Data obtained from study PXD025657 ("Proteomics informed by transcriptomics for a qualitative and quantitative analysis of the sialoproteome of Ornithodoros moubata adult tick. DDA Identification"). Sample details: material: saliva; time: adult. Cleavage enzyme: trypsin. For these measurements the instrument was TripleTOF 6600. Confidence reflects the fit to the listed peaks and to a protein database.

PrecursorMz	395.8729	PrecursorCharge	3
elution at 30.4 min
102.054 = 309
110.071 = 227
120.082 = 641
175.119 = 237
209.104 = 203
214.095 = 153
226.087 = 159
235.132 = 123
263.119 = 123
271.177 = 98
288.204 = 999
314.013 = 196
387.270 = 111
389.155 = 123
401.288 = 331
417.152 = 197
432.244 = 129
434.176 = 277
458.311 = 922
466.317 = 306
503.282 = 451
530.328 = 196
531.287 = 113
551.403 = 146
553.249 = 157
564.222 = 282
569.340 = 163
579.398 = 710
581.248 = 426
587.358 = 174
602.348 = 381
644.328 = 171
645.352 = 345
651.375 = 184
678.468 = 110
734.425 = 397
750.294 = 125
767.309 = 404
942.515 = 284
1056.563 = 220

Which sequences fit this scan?
1) ENAHFEGLLR 0.99

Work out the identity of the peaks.
ion	m/z
y1	175.119
y2	288.204
y3	401.288
y4	458.311
y5	587.358
y6	734.425
y8	942.515
y9	1056.563
y2-NH3	271.177
y5-H2O	569.340
b4-H2O	434.176
b5-H2O	581.248
b7-H2O	767.309
a1	102.054
int. AH	209.104
H immonium	110.071
F immonium	120.082

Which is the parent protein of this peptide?
Uncharacterized protein (Q6PRC9), residues 138 to 147 (other genes whose proteins hold it: 1).

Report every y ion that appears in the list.
y1, y2, y3, y4, y5, y6, y8 and y9.

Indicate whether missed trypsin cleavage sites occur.
No missed sites.

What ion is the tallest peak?
That's y2 at m/z 288.204, in other words the last 2 residues (LR), charge 1+.